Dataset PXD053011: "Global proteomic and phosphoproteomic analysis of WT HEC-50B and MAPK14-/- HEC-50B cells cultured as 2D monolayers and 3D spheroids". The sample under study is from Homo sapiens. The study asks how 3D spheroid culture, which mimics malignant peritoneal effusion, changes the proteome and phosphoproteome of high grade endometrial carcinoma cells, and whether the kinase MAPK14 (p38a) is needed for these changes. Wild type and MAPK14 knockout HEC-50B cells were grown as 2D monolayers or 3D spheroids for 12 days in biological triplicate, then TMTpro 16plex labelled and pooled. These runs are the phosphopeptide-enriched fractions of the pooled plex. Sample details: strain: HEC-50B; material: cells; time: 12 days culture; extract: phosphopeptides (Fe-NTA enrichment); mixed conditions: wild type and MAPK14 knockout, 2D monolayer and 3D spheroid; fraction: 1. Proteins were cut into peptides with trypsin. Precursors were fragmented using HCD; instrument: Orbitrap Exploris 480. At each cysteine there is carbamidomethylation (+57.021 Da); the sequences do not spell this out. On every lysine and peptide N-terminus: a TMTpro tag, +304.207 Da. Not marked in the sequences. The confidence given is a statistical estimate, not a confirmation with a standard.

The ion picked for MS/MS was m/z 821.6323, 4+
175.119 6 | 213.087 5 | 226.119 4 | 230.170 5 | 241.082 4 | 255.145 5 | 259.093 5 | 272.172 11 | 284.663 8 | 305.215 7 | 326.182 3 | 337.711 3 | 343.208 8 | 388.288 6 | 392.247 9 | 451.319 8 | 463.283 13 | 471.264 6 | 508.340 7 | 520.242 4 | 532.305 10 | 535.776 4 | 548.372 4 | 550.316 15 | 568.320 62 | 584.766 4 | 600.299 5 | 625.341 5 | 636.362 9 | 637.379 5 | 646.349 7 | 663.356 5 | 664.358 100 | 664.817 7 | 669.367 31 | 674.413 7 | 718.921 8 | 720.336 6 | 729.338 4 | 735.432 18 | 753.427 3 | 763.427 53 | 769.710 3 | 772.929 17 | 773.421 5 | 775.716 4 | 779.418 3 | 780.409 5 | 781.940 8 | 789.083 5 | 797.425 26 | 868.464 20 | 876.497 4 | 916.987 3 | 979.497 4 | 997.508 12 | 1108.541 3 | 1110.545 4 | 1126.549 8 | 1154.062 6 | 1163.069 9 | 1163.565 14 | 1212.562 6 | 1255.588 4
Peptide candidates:
- SASNVPSGKS[Phospho]T[Phospho]DEEEEAQTPQAPR [80%]
- SASNVPS[Phospho]GKST[Phospho]DEEEEAQTPQAPR [10%]
- SASNVPS[Phospho]GKS[Phospho]TDEEEEAQTPQAPR [10%]
Species: Homo sapiens
Neutral mass: 3282.500 Da
Annotation for the leading candidate: 175.119 y1, 272.172 y2, 343.208 y3, 471.264 y4, 568.320 y5, 284.663 y5 2+, 669.367 y6, 797.425 y7, 868.464 y8, 997.508 y9, 1126.549 y10, 1255.588 y11, 392.247 b1, 463.283 b2, 550.316 b3, 664.358 b4, 763.427 b5, 718.921 b9 2+, 255.145 y2-NH3, 326.182 y3-NH3, 779.418 y7-H2O, 979.497 y9-H2O, 1108.541 y10-H2O, 532.305 b3-H2O, 646.349 b4-H2O, 753.427 b10-H3PO4 2+, 636.362 a4, 735.432 a5, 226.119 int(PQ), 241.082 int(EE-H2O), 259.093 int(EE), 674.413 int(PSGK), 305.215 cleaved tag